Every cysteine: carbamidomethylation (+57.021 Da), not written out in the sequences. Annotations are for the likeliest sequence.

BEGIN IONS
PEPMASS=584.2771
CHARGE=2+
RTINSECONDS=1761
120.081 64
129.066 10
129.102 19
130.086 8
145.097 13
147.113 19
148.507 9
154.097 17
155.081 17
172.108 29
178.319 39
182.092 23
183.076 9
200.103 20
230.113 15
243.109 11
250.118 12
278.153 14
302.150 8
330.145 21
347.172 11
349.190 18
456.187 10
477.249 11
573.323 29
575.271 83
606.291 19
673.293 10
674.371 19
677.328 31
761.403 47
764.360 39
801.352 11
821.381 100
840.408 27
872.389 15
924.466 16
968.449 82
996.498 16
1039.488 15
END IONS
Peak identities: 147.113 = y1+ +K; 278.153 = y2+ +M; 349.190 = y3+ +A; 477.249 = y4+ +Q; 606.291 = y5+ +E; 677.328 = y6+ +A; 764.360 = y7+ +S; 821.381 = y8+ +G; 968.449 = y9+ +F; 1039.488 = y10+ +A; 200.103 = b2+ +QA; 347.172 = b3+ +F; 129.102 = y1-H2O+; 130.086 = y1-NH3+; 182.092 = b2-H2O+; 183.076 = b2-NH3+; 330.145 = b3-NH3+; 673.293 = b7-H2O+; 801.352 = b8-H2O+; 872.389 = b9-H2O+; 172.108 = a2+; 575.271 = prec-H2O++; 120.081 = Imm-F
Peptide: QAFGSAEQAMK (very strong, 99%)
Modifications: none
Chemical formula: C49H78N14O17S
Calculated mass: 1166.5390 Da
Mass error: +0.5 ppm
Intensity explained: 68%
Precursor neutral mass: 1166.540 Da

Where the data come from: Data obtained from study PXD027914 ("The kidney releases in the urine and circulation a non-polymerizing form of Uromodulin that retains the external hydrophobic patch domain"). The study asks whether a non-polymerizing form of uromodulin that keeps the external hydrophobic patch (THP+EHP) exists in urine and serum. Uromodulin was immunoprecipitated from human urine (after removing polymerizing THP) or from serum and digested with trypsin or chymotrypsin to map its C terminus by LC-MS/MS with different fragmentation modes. Recorded for this sample: organism: Homo sapiens; method: Orbitrap Fusion Lumos, trypsin digest, EThcD. Cleaved with trypsin. Method used for fragmentation: HCD.